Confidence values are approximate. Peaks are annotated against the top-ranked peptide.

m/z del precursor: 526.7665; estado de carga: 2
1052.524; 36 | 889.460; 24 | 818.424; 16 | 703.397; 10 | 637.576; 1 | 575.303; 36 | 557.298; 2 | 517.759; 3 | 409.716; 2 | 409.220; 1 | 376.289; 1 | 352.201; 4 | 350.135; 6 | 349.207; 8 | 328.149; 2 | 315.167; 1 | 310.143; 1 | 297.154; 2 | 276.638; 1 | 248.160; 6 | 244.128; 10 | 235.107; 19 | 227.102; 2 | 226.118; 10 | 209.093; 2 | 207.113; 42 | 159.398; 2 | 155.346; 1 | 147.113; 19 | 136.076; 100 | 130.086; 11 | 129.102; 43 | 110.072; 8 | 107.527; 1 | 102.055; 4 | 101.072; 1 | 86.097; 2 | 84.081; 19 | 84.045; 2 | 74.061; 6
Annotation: y1 +K 147.113; y2 +T 248.160; y3 +T 349.207; y5 +PE 575.303; y6 +K 703.397; y6++ 352.201; y7 +D 818.424; y7++ 409.716; y8 +A 889.460; b2 +YA 235.107; b3 +D 350.135; y1-H2O 129.102; y1-NH3 130.086; a2 207.113; precursor-H2O++ 517.759; precursor 1052.524; PE-H2O internal 209.093; PE internal 227.102; DK internal 244.128; ADK internal 315.167; PET internal 328.149; imm. T 74.061; imm. E-H2O 84.045; imm. K-NH3 84.081; imm. E 102.055; imm. Y 136.076
Sequence: YADKPETTK
Posterior probability: 99%
PTMs: none
Calculated mass: 1051.5186 Da
Mass error: -0.1 ppm
Explained intensity: 93%
Bond coverage: 7 of 8
Specificity: one end was not made by the enzyme
Residues whose order the peaks leave open: P5-E6

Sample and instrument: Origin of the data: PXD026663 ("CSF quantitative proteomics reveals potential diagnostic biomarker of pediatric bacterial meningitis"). Taxon: Homo sapiens. Sample conditions: material: cerebrospinal fluid. Proteolytic enzyme: trypsin. The mass spectrometer was Q Exactive. Fragment m/z values are singly charged equivalents where a charge could be assigned, and as recorded otherwise.